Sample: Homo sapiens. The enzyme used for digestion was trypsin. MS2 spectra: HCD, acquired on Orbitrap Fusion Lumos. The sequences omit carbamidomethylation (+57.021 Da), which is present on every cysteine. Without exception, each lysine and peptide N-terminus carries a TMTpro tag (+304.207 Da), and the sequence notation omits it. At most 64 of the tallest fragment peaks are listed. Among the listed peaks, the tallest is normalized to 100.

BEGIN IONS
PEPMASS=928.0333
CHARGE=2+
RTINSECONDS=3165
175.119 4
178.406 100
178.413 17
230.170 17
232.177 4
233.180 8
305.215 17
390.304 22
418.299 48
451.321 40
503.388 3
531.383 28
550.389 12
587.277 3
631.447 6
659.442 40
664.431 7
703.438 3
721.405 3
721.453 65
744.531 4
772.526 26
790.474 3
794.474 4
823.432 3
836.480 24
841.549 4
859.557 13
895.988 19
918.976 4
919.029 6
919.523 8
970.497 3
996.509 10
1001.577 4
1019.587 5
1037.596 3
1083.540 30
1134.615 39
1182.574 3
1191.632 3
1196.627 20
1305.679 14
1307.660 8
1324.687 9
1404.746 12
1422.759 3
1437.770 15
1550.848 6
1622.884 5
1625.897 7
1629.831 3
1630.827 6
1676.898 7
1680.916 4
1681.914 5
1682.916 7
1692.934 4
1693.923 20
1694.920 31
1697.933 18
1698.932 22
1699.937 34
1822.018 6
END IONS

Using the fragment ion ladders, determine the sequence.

A neutral mass of 1854.052 Da follows from the precursor at m/z 928.0333 with charge 2+.

y series, read from the C-terminus, beginning at water plus a proton (19.018):
y1 451.321: +432.303 = K(+304.21)
y2 550.389: +99.068 = V
y3 664.431: +114.042 = N
y4 721.453: +57.022 = G
y5 836.480: +115.027 = perhaps D
y6 996.509: +160.029 = C(+57.02)
y7 1083.540: +87.031 = S
y8 1196.627: +113.087 = L/I
y9 1324.687: +128.060 = Q
y10 1437.770: +113.083 = L/I
What remains between the final y ion and the whole peptide (MH+)? 417.29 = L/I with the terminal +304.21

b series | from N-terminus | start H+ (1.007):
b1 418.299: +417.292 = L/I with the terminal +304.21
b2 531.383: +113.084 = L/I
b3 659.442: +128.059 = Q
b4 772.526: +113.084 = L/I
b5 859.557: +87.031 = S
b6 1019.587: +160.030 = C(+57.02)
b7 1134.615: +115.028 = perhaps D
b8 1191.632: +57.017 = G
b9 1305.679: +114.047 = N
b10 1404.746: +99.067 = V
Delta (MH+ - H2O - last b): 432.30 = K(+304.21)

The steps fix LLQLSC<115.028>GNVK, where a mass stands for residues that they leave open. Read L as L or I.

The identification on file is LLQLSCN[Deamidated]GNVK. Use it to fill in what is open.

N[Deamidated] accounts for the 115.028 gap (calc. 115.027).
Total: 1854.053 Da calculated, 1854.052 Da from the precursor.

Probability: 99%
What each peak is: y1 at 451.321, y2 at 550.389, y3 at 664.431, y4 at 721.453, y5 at 836.480, y6 at 996.509, y7 at 1083.540, y8 at 1196.627, y9 at 1324.687, y10 at 1437.770, b1 at 418.299, b2 at 531.383, b3 at 659.442, b4 at 772.526, b5 at 859.557, b6 at 1019.587, b7 at 1134.615, b8 at 1191.632, b9 at 1305.679, b10 at 1404.746, y4-H2O at 703.438, y9-NH3 at 1307.660, b5-H2O at 841.549, b6-H2O at 1001.577, a1 at 390.304, a2 at 503.388, a3 at 631.447, a4 at 744.531, prec-H2O++ at 919.029, prec-NH3++ at 919.523, intact tag at 305.215